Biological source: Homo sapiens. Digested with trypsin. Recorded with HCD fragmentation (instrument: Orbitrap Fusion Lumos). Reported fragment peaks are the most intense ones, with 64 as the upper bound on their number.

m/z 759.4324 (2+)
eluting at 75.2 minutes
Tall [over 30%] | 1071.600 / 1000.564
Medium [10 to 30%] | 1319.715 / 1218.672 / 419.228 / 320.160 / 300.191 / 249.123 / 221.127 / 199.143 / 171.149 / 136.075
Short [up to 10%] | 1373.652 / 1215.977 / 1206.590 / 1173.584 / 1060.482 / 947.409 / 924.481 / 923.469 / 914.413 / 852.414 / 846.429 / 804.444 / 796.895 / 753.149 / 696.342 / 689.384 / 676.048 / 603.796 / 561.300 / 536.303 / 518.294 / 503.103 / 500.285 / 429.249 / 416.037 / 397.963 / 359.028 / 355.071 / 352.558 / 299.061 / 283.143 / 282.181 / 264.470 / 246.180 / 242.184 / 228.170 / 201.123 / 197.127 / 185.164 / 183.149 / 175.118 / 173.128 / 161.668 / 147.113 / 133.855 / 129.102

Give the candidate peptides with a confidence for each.
* VVTFAPVNITTEVK (0.99)

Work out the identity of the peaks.
y_9 1000.564; y_10 1071.600; y_12 1319.715; b_2 199.143; y_11 1218.672; a_2 171.149; internal-VTFA 419.228; internal-TFA 320.160; b_3 300.191; internal-TF-CO 221.127; internal-TF 249.123; b_3-H2O 282.181; b_5-H2O 500.285; b_4-H2O 429.249; y_1-H2O 129.102; y_10²⁺ 536.303; y_7 804.444; internal-VT 201.123; b_5 518.294; y_2 246.180; y_2-H2O 228.170; internal-VT-CO 173.128; internal-PV 197.127; y_1 147.113

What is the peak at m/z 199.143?
The ion observed at m/z 199.143 is b_2. It represents the first 2 residues (VV), charge 1+.

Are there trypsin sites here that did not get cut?
None.

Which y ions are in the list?
y1, y2, y7, y9, y10, y11 and y12.

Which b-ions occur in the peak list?
b2, b3 and b5.